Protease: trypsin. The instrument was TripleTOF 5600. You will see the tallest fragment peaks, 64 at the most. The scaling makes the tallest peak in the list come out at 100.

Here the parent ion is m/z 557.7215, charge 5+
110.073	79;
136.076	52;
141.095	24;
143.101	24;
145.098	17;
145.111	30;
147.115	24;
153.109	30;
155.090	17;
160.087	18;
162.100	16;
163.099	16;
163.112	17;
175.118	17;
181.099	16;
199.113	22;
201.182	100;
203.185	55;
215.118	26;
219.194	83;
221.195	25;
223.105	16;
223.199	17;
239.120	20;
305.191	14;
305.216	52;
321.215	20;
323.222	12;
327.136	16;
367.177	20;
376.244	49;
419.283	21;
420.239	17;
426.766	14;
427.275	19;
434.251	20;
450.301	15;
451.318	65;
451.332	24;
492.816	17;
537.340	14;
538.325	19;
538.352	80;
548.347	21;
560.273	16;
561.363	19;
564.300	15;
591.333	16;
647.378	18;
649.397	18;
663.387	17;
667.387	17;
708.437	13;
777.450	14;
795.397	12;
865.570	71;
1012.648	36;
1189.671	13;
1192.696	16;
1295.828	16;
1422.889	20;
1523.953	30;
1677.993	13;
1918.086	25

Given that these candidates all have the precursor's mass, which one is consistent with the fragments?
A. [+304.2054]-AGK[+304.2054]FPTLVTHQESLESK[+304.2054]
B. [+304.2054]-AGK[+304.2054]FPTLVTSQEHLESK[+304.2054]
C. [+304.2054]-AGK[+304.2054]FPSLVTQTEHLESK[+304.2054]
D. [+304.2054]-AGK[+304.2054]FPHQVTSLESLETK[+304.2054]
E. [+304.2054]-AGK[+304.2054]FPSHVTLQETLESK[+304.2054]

Choose A, [+304.2054]-AGK[+304.2054]FPTLVTHQESLESK[+304.2054]. Matched b and y fragment ions: 10 for A, 8 for B, 6 for C, 4 for D and 6 for E.

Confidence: secure, 99%
Explained peaks: 110.07 [immonium H]; 376.24 [b1]; 434.25 [y5(2+)]; 451.32 [y1]; 538.35 [y2]; 667.39 [y3]; 865.57 [b3]; 1012.65 [b4]; 1422.89 [b8]; 1523.95 [b9]; 1918.09 [b12]